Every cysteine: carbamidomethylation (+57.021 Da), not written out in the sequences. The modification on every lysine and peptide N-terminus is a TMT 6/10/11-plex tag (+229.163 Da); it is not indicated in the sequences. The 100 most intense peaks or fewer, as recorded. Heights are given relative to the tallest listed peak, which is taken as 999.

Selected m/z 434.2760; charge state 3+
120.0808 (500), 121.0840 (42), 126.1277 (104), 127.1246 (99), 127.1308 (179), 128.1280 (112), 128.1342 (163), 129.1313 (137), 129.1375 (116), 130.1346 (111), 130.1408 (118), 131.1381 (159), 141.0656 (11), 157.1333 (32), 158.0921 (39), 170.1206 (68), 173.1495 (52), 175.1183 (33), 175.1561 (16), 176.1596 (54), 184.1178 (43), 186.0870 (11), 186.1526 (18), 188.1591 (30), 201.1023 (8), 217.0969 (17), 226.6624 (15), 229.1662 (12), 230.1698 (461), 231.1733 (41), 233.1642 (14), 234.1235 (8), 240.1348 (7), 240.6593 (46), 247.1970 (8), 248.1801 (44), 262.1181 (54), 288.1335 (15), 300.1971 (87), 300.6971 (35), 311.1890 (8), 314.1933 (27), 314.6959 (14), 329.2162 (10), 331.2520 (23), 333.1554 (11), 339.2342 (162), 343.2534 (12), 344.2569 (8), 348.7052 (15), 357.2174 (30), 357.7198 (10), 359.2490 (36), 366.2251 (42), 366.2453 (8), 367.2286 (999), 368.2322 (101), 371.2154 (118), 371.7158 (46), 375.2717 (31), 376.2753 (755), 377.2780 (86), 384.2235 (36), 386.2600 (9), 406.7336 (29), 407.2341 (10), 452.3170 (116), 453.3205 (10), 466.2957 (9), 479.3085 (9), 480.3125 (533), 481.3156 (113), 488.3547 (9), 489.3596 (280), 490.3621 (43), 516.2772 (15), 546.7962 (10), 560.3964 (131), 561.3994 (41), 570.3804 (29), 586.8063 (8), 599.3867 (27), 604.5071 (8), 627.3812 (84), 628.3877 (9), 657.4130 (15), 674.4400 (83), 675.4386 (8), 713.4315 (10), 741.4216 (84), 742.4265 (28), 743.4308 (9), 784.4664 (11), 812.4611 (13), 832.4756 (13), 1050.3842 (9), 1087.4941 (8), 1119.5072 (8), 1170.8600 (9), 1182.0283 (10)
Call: HIFNAIK [confident, 99%]
Calculated mass: 1299.8069 Da; Precursor error: -0.5 ppm; Backbone bonds with an ion: 6 of 6; Protein's organism: Homo sapiens; Precursor neutral mass: 1299.806 Da; Stretches of unproven order: none
Labelled peaks: immonium F (120.0808); immonium F iso1 (121.0840); tag reporter (126.1277); tag reporter (127.1246); tag reporter (127.1308); tag reporter (128.1280); tag reporter (128.1342); tag reporter (129.1313); tag reporter (129.1375); tag reporter (130.1346); tag reporter (130.1408); tag reporter (131.1381); internal-NA-CO (158.0921); b1(2+) (184.1178); internal-NA (186.0870); whole tag (230.1698); whole tag iso1 (231.1733); internal-FN-CO (234.1235); b2(2+) (240.6593); internal-FN (262.1181); b3(2+) (314.1933); b3(2+) iso1 (314.6959); internal-FNA (333.1554); a1 (339.2342); y1-NH3 (359.2490); b1 (367.2286); b1 iso1 (368.2322); b4(2+) (371.2154); b4(2+) iso1 (371.7158); y1 (376.2753); y1 iso1 (377.2780); b5(2+) (406.7336); b5(2+) iso1 (407.2341); a2 (452.3170); a2 iso1 (453.3205); b2 (480.3125); b2 iso1 (481.3156); y2 (489.3596); y2 iso1 (490.3621); y3 (560.3964); y3 iso1 (561.3994); a3 (599.3867); b3 (627.3812); b3 iso1 (628.3877); y4-NH3 (657.4130); y4 (674.4400); y4 iso1 (675.4386); a4 (713.4315); b4 (741.4216); b4 iso1 (742.4265); b4 iso2 (743.4308); a5 (784.4664); b5 (812.4611)

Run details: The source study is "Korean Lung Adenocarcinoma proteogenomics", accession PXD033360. Sample origin: Homo sapiens. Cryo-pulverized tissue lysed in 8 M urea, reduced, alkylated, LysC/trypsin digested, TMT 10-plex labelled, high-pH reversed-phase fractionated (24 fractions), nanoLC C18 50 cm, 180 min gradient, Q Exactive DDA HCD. Sample conditions: material: lung tissue; clinical group: never-smoker lung adenocarcinoma without EGFR or ALK alteration; extract: tryptic peptides, high-pH reversed-phase fraction, global proteome; fraction: 3. The peptides come from proteins digested with trypsin. Which instrument and fragmentation? Q Exactive and HCD.